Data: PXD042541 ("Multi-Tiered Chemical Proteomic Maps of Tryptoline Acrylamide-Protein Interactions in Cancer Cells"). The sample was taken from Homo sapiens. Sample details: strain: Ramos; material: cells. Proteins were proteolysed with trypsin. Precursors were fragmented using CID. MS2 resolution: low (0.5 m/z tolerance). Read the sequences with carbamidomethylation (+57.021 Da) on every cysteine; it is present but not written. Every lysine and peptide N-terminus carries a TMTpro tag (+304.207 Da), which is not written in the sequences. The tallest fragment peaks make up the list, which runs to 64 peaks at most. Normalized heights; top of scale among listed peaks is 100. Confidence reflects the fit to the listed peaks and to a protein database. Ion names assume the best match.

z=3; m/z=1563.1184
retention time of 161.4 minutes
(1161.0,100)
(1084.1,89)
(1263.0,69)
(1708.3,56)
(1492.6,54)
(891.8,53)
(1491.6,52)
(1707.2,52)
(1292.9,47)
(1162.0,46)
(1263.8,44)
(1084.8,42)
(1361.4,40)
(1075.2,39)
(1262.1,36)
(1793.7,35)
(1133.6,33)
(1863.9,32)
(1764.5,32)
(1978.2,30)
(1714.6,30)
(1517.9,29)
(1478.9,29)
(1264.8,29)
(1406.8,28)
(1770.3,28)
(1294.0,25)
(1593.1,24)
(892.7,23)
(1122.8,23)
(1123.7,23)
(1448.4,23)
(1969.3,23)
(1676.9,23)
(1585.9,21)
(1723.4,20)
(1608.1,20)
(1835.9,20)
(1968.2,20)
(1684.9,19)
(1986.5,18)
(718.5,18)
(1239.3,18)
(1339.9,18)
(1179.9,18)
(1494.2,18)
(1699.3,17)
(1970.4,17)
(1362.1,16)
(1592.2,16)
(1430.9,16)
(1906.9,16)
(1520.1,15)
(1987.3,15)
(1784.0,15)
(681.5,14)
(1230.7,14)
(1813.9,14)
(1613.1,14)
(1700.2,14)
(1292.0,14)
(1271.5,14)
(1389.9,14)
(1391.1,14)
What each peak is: y(6) (681.5), y(8) (891.8), y(11) (1161.0), y(13) (1391.1), y(14) (1520.1), y(27)++ (1491.6), b(4) (718.5), b(7) (1122.8), b(8) (1179.9), b(9) (1292.9), b(10) (1478.9), b(11) (1592.2), b(12) (1707.2), b(15) (1968.2), b(28)++ (1764.5), y(12) or b(20)++ (1262.1), y(8) 13C (892.7), y(11) 13C (1162.0), b(9) 13C (1294.0), b(12) 13C (1708.3), b(15) 13C (1969.3)
Match: VQADEQFGIWLDSSSPEQTVPYLWSEETPATPIGQAIHR, probability 90%
Modified residues: only the fixed ones
Molecular formula: C205[13C]7H317N51[15N]2O67
Monoisotopic mass: 4686.3203 Da
Protein: Cytoplasmic dynein 1 heavy chain 1 (DYNC1H1, Q14204)
Residues: 3951-3989
Organism: Homo sapiens
Measured neutral mass: 4686.333 Da
Order taken from the database: V1-D4, E5-F7, P16-S25, E27-T28, P29-T31, P32-I33, G34-R39